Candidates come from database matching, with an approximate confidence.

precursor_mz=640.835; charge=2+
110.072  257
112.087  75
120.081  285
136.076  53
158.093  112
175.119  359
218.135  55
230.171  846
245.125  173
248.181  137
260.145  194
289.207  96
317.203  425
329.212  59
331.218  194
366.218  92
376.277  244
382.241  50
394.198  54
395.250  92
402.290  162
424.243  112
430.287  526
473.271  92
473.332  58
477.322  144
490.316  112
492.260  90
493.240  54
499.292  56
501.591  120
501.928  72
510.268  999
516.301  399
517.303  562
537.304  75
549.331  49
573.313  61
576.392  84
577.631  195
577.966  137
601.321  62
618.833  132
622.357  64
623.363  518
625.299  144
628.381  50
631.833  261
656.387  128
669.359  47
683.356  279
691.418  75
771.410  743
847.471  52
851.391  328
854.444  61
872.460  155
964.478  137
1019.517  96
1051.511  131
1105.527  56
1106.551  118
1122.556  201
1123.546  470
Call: [+229.1629]-SLPEDTFSR, confident, 99%
PTMs: a TMT 6/10/11-plex tag on the N-terminus
Chemical formula: C53[13C]4H90N13[15N]O19
Monoisotopic mass: 1279.6611 Da
Matched intensity: 52%
From protein: Huntingtin (Htt, P42859)
Species: Mus musculus
Precursor neutral mass: 1279.655 Da
Fragment annotation: 175.119: y1 +R, 510.268: y4 +TFS, 625.299: y5 +D, 851.391: y7 +PE, 964.478: y8 +L, 317.203: b1 +[+229.1629]-S, 430.287: b2 +L, 656.387: b4 +PE, 771.410: b5 +D, 872.460: b6 +T, 1019.517: b7 +F, 1106.551: b8 +S, 158.093: y1-NH3, 245.125: y2-NH3, 492.260: y4-H2O, 493.240: y4-NH3, 854.444: b6-H2O, 289.207: a1, 402.290: a2, 631.833: p-H2O^2, 112.087: immonium R-NH3, 120.081: immonium F, 230.171: whole tag

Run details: The sample is from Mus musculus. Sample details: material: brain; tmt mix: wobbler and wild type; fraction: 5. The digesting enzyme was trypsin. Mass spectrometer used: Q Exactive.